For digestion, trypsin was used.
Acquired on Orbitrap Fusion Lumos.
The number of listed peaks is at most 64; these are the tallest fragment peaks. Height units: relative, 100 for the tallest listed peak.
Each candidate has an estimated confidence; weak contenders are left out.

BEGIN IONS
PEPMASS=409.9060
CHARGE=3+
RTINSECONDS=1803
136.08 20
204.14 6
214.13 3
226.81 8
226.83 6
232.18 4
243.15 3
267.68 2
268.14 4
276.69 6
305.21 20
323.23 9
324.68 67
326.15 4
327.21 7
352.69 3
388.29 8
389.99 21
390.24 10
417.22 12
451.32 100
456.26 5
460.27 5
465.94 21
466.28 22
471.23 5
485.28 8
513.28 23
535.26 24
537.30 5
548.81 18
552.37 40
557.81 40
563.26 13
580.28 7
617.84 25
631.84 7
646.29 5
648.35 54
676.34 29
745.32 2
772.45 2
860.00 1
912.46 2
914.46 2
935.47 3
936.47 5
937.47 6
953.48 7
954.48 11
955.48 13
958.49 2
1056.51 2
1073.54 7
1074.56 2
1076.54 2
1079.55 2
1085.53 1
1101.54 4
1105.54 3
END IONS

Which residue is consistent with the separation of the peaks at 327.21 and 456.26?
The step is 129.05; glutamate (E) has residue mass 129.04 and matches it.

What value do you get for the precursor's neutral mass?
Evaluating 3 × (m/z − 1.00728) gives 1226.696 Da.

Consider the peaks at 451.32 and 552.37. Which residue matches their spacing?
Peak-to-peak difference 101.05; matches threonine (T), residue mass 101.05.

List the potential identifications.
LGREGYTK[TMTpro] - almost certain

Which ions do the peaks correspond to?
y1 at 451.32, y2 at 552.37, y2(2+) at 276.69, y4 at 772.45, y7(2+) at 557.81, b3 at 327.21, b4 at 456.26, b5 at 513.28, b6 at 676.34, y2-18(2+) at 267.68, y7-18(2+) at 548.81, a5 at 485.28, a6 at 648.35, imm. Y at 136.08, whole tag at 305.21

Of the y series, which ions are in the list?
y1, y2, y4 and y7.

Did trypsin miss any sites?
Missed sites: 1, after R3.